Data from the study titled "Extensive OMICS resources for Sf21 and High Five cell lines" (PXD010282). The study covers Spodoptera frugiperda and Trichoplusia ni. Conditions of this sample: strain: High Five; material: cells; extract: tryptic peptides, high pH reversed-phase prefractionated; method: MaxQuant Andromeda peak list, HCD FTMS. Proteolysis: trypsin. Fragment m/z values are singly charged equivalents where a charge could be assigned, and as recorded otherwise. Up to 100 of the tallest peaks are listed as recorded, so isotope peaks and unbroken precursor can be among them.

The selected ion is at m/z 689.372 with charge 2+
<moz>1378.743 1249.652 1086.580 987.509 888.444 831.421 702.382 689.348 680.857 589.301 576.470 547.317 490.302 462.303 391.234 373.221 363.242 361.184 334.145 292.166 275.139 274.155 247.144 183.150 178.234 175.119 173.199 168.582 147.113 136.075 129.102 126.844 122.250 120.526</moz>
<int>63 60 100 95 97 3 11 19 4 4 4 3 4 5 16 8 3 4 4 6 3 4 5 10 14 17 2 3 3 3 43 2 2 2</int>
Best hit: KYVVGELVEADR
Est. probability: 99%
Mods: none; Calculated monoisotopic mass: 1376.7300 Da; Matched intensity: 71%; Backbone bonds with an ion: 9 of 11; Measured neutral mass: 1376.729 Da; Order not shown by the fragments: V8-E9, A10-D11
Peak annotations:
y(10)	1086.580
y(8)	888.444
y(9)	987.509
y(11)	1249.652
y(1)	175.119
b(3)	391.234
y(6)	702.382
b(3)-H2O	373.221
b(2)	292.166
b(4)	490.302
y(5)	589.301
y(3)	361.184
parent-NH3 2+	680.857
b(2)-H2O	274.155
a(3)	363.242
y(7)	831.421
Imm-Y	136.075
b(2)-NH3	275.139